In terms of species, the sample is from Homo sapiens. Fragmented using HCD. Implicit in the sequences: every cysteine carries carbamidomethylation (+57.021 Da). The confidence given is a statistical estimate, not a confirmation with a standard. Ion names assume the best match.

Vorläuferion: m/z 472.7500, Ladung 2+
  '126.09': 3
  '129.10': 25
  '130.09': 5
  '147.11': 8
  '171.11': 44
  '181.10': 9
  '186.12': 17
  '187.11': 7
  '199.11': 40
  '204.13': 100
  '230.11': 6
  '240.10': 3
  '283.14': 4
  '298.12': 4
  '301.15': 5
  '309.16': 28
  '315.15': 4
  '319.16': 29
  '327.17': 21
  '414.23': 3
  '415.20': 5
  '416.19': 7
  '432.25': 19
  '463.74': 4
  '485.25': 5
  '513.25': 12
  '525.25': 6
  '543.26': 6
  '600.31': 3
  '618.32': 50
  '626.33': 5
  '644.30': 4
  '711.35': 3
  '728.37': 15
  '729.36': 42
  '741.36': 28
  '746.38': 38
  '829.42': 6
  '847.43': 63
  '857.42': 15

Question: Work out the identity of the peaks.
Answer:
y1 +K 147.11
y2 +G 204.13
y3 +D 319.16
y4 +L 432.25
y5 +W 618.32
y6 +Q 746.38
y7 +T 847.43
b2 +PT 199.11
b3 +Q 327.17
b4 +W 513.25
b5 +L 626.33
b6 +D 741.36
y1-H2O 129.10
y1-NH3 130.09
y2-H2O 186.12
y2-NH3 187.11
y3-H2O 301.15
y4-H2O 414.23
y5-H2O 600.31
y6-H2O 728.37
y6-NH3 729.36
y7-H2O 829.42
b2-H2O 181.10
b3-H2O 309.16
a2 171.11
a4 485.25
parent-H2O²⁺ 463.74
internal-TQ 230.11
internal-QW 315.15
internal-WLD 415.20
internal-TQW 416.19
internal-QWLD 543.26

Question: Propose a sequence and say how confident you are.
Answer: PTQWLDGK 90%

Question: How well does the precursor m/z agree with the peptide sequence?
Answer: The deviation from the calculated m/z of 472.7454 is +9.6 ppm.